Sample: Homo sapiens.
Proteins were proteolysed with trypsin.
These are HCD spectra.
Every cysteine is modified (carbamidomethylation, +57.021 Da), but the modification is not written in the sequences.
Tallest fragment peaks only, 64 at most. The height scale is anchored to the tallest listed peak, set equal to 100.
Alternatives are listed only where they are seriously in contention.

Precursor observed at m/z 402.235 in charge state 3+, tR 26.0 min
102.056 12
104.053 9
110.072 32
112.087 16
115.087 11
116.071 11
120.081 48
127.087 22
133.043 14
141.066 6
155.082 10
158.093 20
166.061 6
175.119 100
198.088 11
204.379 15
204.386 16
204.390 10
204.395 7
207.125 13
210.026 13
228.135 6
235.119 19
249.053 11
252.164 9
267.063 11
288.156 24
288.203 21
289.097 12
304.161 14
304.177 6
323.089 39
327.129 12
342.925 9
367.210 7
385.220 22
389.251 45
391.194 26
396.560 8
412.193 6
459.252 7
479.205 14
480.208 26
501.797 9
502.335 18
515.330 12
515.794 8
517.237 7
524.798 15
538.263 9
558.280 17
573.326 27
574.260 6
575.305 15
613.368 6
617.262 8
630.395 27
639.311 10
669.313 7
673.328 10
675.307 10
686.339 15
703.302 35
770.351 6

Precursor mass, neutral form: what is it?
By the relation M = (m/z − 1.00728) × 3, M is 1203.683 Da.

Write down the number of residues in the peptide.
Residues: 9.

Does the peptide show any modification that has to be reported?
No, nothing to report.

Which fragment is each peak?
immonium R-NH3	112.087
immonium F	120.081
y1-NH3	158.093
y1	175.119
b4²⁺	288.156
y2	288.203
b2	304.177
y3	389.251
p-NH3³⁺	396.560
b7²⁺	459.252
y4	502.335
b8²⁺	515.794
y8²⁺	524.798
b4-NH3	558.280
b4	575.305
y5-NH3	613.368
y5	630.395
b5-NH3	686.339

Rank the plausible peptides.
RFRDQLTLR, secure, 99%

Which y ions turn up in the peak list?
y1, y2, y3, y4, y5 and y8.

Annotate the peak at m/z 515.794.
That peak, m/z 515.794, is b8²⁺: the first 8 residues (RFRDQLTL), charge 2+.

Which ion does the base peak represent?
The ion at m/z 175.119 is y1, corresponding to the last residue (R), charge 1+.